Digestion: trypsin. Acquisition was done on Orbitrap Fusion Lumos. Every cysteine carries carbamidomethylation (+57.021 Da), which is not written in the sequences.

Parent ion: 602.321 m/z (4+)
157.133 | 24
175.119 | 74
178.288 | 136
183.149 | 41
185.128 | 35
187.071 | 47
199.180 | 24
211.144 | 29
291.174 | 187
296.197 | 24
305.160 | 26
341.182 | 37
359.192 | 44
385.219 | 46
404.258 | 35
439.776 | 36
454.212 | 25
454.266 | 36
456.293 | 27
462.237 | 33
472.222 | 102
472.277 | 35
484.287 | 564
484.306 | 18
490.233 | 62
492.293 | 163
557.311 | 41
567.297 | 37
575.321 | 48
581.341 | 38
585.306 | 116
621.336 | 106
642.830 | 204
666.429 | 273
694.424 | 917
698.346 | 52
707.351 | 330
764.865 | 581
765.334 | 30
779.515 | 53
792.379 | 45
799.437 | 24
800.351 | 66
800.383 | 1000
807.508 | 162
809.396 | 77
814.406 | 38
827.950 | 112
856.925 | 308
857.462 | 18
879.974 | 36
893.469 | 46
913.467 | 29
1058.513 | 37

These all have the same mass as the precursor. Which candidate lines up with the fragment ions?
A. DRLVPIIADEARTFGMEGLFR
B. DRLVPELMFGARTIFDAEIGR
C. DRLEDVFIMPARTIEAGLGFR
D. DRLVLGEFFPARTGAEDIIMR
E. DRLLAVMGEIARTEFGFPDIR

A, sequence DRLVPIIADEARTFGMEGLFR. Matched b and y ions per candidate: 21 for A, 7 for B, 3 for C, 3 for D and 3 for E.

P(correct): 99%
Matched peaks: 800.383 -> y14^2+; 694.424 -> b6; 764.865 -> y13^2+; 484.287 -> b4; 707.351 -> y12^2+; 856.925 -> y15^2+; 666.429 -> a6; 642.830 -> y11^2+; 291.174 -> b5^2+; 492.293 -> y4; 807.508 -> b7; 827.950 -> b15^2+; 621.336 -> y5; 809.396 -> y7; 175.119 -> y1; 779.515 -> a7; 698.346 -> y12-H2O^2+; 187.071 -> internal AD; 893.469 -> b16^2+; 385.219 -> b3; 183.149 -> internal PI-CO; 581.341 -> b5; 439.776 -> b8^2+; 404.258 -> b7^2+; 185.128 -> internal IA; 913.467 -> y16^2+; 211.144 -> internal PI; 456.293 -> a4; 305.160 -> y2-NH3; 799.437 -> b14^2+; 157.133 -> internal IA-CO